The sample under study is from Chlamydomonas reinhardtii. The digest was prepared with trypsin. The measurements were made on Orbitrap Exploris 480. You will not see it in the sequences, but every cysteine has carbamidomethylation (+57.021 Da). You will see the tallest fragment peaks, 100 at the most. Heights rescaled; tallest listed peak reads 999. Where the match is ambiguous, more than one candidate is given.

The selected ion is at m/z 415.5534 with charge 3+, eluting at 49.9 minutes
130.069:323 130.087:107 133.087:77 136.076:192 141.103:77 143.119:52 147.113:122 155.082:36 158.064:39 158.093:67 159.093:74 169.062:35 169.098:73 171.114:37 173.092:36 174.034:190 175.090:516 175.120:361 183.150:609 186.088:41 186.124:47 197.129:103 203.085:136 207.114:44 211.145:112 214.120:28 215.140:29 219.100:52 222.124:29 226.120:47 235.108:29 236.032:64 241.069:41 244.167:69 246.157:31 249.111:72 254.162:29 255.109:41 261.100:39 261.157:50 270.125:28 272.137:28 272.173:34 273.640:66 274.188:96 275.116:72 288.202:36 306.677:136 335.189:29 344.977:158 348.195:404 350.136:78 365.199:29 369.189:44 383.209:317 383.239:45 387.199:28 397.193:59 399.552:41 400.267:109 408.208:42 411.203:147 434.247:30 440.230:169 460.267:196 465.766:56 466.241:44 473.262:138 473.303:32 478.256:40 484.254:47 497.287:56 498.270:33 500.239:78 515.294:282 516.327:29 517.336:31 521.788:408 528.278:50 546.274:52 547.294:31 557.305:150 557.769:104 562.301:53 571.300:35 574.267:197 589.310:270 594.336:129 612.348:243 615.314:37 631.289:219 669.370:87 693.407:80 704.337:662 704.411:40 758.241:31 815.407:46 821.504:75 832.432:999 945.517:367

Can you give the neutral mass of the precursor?
1243.638 Da, calculated as (m/z − 1.00728) × 3.

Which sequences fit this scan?
MAPIKDEWVR, very strong, 99%

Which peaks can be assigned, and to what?
175.120 y1
274.188 y2
460.267 y3
589.310 y4
704.337 y5
832.432 y6
945.517 y7
473.262 y7²⁺
521.788 y8²⁺
348.195 y8³⁺
557.305 y9²⁺
203.085 b2
158.093 y1-NH3
222.124 y3-NH3²⁺
571.300 y4-H2O
815.407 y6-NH3
408.208 y6-NH3²⁺
175.090 a2
159.093 immonium W